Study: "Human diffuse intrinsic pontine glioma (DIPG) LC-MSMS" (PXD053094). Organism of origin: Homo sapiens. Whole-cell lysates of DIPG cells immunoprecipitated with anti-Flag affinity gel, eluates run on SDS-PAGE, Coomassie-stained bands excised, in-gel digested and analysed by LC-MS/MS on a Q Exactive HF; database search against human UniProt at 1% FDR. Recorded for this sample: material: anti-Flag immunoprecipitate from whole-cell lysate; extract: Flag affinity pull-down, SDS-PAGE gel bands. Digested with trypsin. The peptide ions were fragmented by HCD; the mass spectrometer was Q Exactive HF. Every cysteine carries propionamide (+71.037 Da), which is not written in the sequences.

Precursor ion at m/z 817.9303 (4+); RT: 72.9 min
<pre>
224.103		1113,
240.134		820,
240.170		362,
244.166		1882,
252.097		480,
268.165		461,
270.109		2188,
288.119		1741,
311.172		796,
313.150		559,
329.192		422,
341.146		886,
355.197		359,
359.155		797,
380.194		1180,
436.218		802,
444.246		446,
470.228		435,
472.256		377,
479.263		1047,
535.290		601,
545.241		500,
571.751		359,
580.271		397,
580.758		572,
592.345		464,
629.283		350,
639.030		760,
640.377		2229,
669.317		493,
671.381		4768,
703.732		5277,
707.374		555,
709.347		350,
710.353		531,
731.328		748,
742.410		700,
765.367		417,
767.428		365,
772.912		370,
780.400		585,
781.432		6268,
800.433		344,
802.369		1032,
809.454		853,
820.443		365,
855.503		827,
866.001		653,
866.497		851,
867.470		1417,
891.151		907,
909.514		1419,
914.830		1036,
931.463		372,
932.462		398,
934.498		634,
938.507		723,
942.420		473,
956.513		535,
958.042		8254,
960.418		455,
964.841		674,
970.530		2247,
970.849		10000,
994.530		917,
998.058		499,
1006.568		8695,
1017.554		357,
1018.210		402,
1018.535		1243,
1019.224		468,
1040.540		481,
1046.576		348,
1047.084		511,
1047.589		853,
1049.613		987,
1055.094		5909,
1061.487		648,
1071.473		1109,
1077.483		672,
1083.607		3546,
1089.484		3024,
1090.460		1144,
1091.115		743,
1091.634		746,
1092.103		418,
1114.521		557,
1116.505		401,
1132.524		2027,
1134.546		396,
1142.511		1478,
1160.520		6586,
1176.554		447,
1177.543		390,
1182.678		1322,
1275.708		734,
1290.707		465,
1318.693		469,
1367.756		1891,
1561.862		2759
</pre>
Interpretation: ESAAPAAAPTAEAPPPSVVTRPEPQALPSPAIR, carrying a sodium ion in place of a proton (+21.982 Da) at an undetermined site, probability 90%
Source protein: Probable ATP-dependent RNA helicase DDX17 (DDX17, Q92841) | Position in protein: 36-68 | Species: Homo sapiens | Neutral mass: 3267.692 Da
Annotated peaks: {"int. AAP": 240.134, "b3-H2O+": 270.109, "b3+": 288.119, "int. AAPA": 311.172, "b4-H2O+": 341.146, "b4+": 359.155, "b7-H2O+": 580.271, "y18+++": 639.030, "y6+": 640.377, "b8+": 669.317, "y19+++": 671.381, "y20+++": 703.732, "y16++": 866.001, "y16++ isotope": 866.497, "y25+++": 867.470, "y26+++": 891.151, "y17++": 909.514, "y27+++": 914.830, "y28+++": 938.507, "y18++": 958.042, "y29+++": 970.849, "y30+++": 994.530, "y19-NH3++": 998.058, "y19++": 1006.568, "y31+++": 1018.210, "y20-NH3++": 1046.576, "y20-NH3++ isotope": 1047.084, "y20-NH3++ 2nd isotope": 1047.589, "y10+": 1049.613, "y20++": 1055.094, "a12+": 1061.487, "b12-H2O+": 1071.473, "b12+": 1089.484, "a13+": 1132.524, "b13-H2O+": 1142.511, "b13+": 1160.520, "y12+": 1275.708}